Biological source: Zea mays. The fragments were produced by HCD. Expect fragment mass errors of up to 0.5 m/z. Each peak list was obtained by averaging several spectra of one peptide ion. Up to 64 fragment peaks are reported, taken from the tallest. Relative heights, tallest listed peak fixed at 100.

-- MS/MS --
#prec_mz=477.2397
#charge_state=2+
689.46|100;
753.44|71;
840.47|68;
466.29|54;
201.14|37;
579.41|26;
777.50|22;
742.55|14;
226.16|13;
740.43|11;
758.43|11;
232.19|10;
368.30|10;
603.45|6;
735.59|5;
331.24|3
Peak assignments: 232.19 y2 +GR, 466.29 y4 +SM(+15.99), 579.41 y5 +L, 753.44 y7 +SS, 840.47 y8 +S, 201.14 b2 +IS, 735.59 y7-H2O, 368.30 y7-H2O++
Hits:
#1 ISSSLSM(+15.99)GR, secure
Modified residues: oxidation on M7 | Elemental formula: C37H68N12O15S | Backbone bonds with an ion: 5 of 8